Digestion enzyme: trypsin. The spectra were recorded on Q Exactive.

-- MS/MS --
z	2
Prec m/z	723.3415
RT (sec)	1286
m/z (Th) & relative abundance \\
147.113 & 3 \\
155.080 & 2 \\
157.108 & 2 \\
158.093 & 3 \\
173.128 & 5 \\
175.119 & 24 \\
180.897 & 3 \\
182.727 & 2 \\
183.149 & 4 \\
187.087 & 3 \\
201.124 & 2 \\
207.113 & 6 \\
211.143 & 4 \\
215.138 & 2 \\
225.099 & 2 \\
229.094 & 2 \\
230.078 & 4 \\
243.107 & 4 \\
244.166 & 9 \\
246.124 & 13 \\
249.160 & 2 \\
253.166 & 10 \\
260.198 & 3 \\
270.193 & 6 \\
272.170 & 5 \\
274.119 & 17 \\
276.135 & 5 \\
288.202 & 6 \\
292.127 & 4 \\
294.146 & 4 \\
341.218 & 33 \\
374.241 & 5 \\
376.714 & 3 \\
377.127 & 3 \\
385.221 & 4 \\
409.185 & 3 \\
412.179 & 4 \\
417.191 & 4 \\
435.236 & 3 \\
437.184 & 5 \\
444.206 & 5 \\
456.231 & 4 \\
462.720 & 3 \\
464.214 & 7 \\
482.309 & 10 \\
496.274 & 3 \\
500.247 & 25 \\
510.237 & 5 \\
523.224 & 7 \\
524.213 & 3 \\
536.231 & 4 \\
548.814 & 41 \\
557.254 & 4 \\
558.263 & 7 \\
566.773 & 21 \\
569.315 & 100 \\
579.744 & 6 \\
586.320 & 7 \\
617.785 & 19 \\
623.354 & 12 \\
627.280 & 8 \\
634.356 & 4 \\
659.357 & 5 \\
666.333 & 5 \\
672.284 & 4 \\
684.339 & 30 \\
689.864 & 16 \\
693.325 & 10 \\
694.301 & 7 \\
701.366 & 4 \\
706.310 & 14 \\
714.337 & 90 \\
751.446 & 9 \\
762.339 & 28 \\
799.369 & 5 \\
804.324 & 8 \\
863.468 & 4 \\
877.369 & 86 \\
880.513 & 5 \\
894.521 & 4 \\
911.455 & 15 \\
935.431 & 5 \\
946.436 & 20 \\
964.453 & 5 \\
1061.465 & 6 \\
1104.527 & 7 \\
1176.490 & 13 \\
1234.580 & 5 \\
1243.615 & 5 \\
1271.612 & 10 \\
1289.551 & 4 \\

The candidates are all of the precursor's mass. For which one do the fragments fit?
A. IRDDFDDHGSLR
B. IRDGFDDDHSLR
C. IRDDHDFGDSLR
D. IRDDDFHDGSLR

A, IRDDFDDHGSLR. b and y ions with a match: 15 for A, 8 for B, 10 for C and 12 for D.

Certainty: 99%
Matched peaks: y5 at 569.32, p-H2O++ at 714.34, b7 at 877.37, y6 at 684.34, b6 at 762.34, b4 at 500.25, y1 at 175.12, y8 at 946.44, y10 at 1176.49, b2-NH3 at 253.17, b11-H2O++ at 627.28, y9 at 1061.47, y2 at 288.20, b10++ at 579.74, b2 at 270.19, y6-H2O at 666.33, y7 at 799.37, int(SL-CO) at 173.13, b3 at 385.22, b9++ at 536.23, y1-NH3 at 158.09, int(SL) at 201.12, y1-H2O at 157.11